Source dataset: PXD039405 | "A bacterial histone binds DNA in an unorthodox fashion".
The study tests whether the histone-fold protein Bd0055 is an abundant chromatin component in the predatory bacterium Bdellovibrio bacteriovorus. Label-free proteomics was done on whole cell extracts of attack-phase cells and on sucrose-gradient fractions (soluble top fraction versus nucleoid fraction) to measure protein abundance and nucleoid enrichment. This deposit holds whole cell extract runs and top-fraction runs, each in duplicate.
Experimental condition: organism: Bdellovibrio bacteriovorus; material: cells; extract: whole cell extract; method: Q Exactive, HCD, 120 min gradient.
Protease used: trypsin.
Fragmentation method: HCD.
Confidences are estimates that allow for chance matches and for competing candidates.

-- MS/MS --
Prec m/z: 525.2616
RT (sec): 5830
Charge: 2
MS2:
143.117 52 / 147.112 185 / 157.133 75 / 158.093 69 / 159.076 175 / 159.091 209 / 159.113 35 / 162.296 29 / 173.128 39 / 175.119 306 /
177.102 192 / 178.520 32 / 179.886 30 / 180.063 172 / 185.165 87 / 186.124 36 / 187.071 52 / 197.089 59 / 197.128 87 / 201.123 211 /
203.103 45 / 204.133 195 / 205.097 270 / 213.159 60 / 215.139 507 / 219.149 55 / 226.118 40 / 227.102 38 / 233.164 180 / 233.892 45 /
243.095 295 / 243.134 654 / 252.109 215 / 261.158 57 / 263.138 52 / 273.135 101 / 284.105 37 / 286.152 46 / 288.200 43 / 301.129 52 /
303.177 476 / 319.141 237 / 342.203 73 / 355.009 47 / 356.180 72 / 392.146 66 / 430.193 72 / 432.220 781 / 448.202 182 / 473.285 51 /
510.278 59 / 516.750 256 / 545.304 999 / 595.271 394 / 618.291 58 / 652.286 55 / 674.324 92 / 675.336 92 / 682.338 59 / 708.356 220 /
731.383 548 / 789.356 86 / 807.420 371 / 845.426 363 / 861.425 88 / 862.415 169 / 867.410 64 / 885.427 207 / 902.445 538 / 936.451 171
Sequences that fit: {"FGNWLEGAR": 0.99}
Modifications: none
Elemental formula: C48H68N14O13
Share of listed intensity explained: 57%
Species: Bdellovibrio bacteriovorus
Residues the ladder does not order: G7-A8
Ion assignments:
545.304	y5
432.220	y4
243.134	LE internal
731.383	y6
902.445	y8
215.139	LE-CO internal
303.177	y3
845.426	y7
175.119	y1
205.097	b2
516.750	precursor-NH3 2+
319.141	b3
159.091	W immonium
885.427	y8-NH3
177.102	a2
159.076	EG-CO internal
158.093	y1-NH3
301.129	b3-H2O
187.071	EG internal
286.152	y3-NH3